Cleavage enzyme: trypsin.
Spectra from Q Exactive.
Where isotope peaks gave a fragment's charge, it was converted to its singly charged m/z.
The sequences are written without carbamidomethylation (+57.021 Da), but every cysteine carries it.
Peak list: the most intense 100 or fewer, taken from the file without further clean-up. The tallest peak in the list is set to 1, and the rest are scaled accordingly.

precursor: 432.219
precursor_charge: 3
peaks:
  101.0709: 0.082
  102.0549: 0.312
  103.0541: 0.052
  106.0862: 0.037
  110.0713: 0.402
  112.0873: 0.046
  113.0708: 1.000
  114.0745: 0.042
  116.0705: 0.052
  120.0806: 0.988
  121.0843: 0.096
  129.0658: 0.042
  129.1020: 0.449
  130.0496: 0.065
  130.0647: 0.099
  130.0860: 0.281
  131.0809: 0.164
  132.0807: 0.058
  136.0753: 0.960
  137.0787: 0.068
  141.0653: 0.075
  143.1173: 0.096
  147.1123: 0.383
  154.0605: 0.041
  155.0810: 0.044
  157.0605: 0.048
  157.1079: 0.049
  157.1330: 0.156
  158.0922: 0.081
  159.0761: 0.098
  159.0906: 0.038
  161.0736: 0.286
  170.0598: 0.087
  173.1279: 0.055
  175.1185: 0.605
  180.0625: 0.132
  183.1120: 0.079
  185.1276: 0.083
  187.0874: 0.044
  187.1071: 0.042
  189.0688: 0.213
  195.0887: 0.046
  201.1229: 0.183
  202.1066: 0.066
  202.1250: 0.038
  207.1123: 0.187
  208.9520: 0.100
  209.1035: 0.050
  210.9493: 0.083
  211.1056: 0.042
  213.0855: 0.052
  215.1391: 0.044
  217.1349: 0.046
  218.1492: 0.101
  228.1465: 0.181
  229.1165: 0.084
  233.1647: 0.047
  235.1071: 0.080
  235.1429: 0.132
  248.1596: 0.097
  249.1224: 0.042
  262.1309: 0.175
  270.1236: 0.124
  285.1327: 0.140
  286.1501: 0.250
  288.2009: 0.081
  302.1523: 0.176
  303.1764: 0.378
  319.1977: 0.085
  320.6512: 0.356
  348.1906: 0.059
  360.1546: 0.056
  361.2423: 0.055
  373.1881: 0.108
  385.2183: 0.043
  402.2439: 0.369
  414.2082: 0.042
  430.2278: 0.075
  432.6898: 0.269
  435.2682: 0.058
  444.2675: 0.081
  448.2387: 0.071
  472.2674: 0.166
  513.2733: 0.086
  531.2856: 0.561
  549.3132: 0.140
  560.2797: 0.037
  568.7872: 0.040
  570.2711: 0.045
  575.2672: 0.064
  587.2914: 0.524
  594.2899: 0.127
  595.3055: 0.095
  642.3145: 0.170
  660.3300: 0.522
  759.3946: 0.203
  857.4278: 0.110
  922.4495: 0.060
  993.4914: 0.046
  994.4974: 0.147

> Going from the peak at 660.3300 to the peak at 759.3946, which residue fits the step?
The gap is 99.0646, which matches valine (V), residue mass 99.0684.

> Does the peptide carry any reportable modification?
None.

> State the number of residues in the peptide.
The peptide has 11 residues.

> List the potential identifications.
1) GMLAYVEEVQR | 0.99

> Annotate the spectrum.
101.0709 immonium Q
102.0549 immonium E
112.0873 immonium R-NH3
136.0753 immonium Y
137.0787 immonium Y 13C
157.1079 y1-H2O
158.0922 y1-NH3
161.0736 a2
175.1185 y1
189.0688 b2
286.1501 y2-NH3
302.1523 b3
303.1764 y2
348.1906 internal LAY
373.1881 b4
385.2183 y3-NH3
402.2439 y3
513.2733 y4-H2O
531.2856 y4
642.3145 y5-H2O
660.3300 y5
759.3946 y6
922.4495 y7
993.4914 y8

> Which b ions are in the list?
b2, b3 and b4.

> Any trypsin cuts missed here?
No missed sites.

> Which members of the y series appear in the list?
y1, y2, y3, y4, y5, y6, y7 and y8.

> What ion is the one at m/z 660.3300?
m/z 660.3300 = y5; the last 5 residues (EEVQR), charge 1+.